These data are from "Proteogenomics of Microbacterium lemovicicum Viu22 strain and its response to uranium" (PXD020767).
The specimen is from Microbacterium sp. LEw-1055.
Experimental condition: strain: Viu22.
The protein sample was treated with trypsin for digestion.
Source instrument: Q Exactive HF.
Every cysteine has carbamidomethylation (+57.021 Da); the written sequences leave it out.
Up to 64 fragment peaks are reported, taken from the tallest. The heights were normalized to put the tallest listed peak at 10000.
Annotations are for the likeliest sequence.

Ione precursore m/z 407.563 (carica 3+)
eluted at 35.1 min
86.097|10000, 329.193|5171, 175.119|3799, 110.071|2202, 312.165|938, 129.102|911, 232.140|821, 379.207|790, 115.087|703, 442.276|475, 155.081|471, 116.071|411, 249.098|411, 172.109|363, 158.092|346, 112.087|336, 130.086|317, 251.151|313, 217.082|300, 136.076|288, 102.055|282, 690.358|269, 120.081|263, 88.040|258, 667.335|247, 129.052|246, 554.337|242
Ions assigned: {"y1 +R": 175.119, "y2 +G": 232.140, "y3 +P": 329.193, "y4 +L": 442.276, "b3 +IQH": 379.207, "y1-NH3": 158.092, "y3-NH3": 312.165, "b6-H2O": 690.358, "internal PG": 155.081, "internal DT": 217.082, "internal HI": 251.151, "immonium L/I": 86.097, "immonium D": 88.040, "immonium H": 110.071, "immonium R-NH3": 112.087}
Peptide call: IQHIDTALPGR (99%)
Modified residues: none; Molecular formula: C53H89N17O16; Calculated mass: 1219.6673 Da; Share of listed intensity explained: 85%; Observed mass: 1219.667 Da